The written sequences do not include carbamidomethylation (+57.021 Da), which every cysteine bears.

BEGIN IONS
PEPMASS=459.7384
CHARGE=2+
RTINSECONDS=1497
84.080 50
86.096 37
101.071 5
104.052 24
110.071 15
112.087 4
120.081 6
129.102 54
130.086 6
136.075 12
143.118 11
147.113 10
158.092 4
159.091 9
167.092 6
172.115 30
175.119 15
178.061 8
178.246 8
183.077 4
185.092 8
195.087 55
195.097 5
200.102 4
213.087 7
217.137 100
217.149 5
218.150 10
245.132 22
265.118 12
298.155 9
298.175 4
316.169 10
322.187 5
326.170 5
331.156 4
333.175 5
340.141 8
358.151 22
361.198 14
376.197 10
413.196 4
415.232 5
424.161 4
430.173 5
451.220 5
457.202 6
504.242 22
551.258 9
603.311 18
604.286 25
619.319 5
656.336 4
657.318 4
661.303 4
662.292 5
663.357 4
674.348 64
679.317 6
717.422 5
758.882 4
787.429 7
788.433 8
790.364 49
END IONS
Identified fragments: y1+ (147.113) | y2+ (218.150) | y3+ (333.175) | y5+ (504.242) | y6+ (603.311) | y7+ (674.348) | y8+ (787.429) | b2+ (245.132) | b3+ (316.169) | b4+ (415.232) | y1-H2O+ (129.102) | y1-NH3+ (130.086) | y7-H2O+ (656.336) | y7-NH3+ (657.318) | b3-H2O+ (298.155) | a2+ (217.137) | parent-NH3++ (451.220) | immonium K-NH3 (84.080) | immonium L/I (86.096) | immonium M (104.052)
Call: MIAVGNDAK
Confidence: 0.99
Lower-ranked matches: n/a
Mods: none
Elemental formula: C38H67N11O13S
Mass error: -2.0 ppm
Explained intensity: 51%
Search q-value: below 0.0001
Precursor neutral mass: 917.462 Da

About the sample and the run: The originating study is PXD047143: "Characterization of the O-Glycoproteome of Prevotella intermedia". Source species: Prevotella intermedia ATCC 25611 = DSM 20706. The sample: strain: ATCC 25611. Protein cleavage by trypsin. MS instrument: Orbitrap Fusion Lumos.